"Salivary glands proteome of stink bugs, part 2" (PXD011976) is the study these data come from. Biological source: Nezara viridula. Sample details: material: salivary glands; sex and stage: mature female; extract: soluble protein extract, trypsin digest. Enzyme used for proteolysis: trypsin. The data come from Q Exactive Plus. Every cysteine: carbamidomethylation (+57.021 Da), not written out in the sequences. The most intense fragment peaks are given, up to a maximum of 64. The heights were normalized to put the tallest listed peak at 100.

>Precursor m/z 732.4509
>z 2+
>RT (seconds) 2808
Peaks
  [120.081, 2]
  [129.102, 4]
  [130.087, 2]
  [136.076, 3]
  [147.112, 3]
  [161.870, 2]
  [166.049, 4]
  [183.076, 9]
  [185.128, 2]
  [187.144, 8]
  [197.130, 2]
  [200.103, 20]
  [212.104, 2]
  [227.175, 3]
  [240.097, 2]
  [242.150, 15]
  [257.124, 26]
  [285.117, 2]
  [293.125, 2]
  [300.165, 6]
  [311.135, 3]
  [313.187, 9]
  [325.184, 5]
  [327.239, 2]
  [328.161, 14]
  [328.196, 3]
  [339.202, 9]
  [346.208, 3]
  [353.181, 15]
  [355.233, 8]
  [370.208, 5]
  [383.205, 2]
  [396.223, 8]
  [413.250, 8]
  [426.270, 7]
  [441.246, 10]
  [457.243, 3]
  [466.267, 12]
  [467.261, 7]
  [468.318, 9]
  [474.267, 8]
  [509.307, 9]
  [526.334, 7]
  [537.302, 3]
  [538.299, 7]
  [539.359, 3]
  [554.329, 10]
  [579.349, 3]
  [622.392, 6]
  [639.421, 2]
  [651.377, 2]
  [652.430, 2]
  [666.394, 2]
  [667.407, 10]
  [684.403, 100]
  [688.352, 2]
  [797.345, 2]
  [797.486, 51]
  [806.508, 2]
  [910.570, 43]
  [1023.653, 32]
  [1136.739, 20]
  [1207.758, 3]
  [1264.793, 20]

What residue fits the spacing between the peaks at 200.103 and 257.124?
A gap of 57.021 fits glycine (G), residue mass 57.021.

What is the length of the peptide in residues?
14 amino acid residues.

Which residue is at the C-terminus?
K (lysine).

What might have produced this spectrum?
{"AQGALLLLPLQQAK": "99%"}

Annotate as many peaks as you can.
684.403 -> y6 | 797.486 -> y7 | 910.570 -> y8 | 1023.653 -> y9 | 257.124 -> b3 | 200.103 -> b2 | 1264.793 -> y12 | 1136.739 -> y10 | 242.150 -> internal-LQ | 328.161 -> b4 | 667.407 -> b7 | 554.329 -> b6 | 441.246 -> b5 | 183.076 -> b2-NH3 | 339.202 -> internal-PLQ | 413.250 -> a5 | 474.267 -> y4 | 355.233 -> internal-GALL | 467.261 -> internal-PLQQ | 538.299 -> internal-PLQQA | 526.334 -> a6 | 300.165 -> a4 | 370.208 -> internal-LQQ | 129.102 -> y1-H2O | 457.243 -> y4-NH3 | 227.175 -> internal-LL | 537.302 -> b6-NH3 | 311.135 -> b4-NH3 | 328.196 -> y3-H2O | 346.208 -> y3 | 147.112 -> y1 | 240.097 -> b3-NH3 | 639.421 -> a7 | 130.087 -> y1-NH3 | 185.128 -> internal-AL

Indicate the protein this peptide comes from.
Uncharacterized protein (NEZAVI_LOCUS12549, A0A9P0MT54), residues 91 to 104; it is shared, with other genes numbering 1.

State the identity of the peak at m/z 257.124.
At m/z 257.124 the ion is b3, which denotes the first 3 residues (AQG), charge 1+.